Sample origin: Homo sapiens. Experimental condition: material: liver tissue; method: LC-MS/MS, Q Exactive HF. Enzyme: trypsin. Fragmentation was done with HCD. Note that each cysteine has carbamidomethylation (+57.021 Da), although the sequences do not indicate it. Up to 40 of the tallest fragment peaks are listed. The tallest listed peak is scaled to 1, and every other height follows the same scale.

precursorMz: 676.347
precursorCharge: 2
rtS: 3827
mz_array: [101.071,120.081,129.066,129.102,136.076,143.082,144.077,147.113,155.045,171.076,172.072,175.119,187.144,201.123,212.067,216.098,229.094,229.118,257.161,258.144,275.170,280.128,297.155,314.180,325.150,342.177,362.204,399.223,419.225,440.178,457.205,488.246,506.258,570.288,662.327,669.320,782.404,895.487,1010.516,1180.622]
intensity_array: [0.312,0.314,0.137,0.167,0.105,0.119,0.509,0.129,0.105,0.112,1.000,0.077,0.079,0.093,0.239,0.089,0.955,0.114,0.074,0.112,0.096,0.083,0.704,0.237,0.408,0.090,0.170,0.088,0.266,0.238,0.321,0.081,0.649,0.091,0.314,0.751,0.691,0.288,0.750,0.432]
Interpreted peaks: {"172.072": "b1", "229.094": "b2", "669.320": "y6", "1010.516": "y9", "782.404": "y7", "506.258": "y5", "144.077": "a1", "1180.622": "y11", "325.150": "b3-NH3", "457.205": "b4", "101.071": "imm. Q", "895.487": "y8", "419.225": "y4", "212.067": "b2-NH3", "440.178": "b4-NH3", "314.180": "a3", "362.204": "y3", "129.102": "y1-H2O", "147.113": "y1", "229.118": "internal-ID", "258.144": "y2-NH3", "136.076": "imm. Y", "275.170": "y2", "201.123": "internal-ID-CO", "570.288": "b5", "342.177": "b3", "216.098": "internal-SQ", "399.223": "internal-GIDI", "488.246": "y5-H2O", "257.161": "y2-H2O"}
Assignment: [+43.0058]-QGIDILYSGSQK 0.99
Modified residues: carbamylation on the N-terminus; Calculated mass: 1350.6779 Da; Matched intensity: 82%; Protein: Alanine--glyoxylate aminotransferase (AGXT, P21549)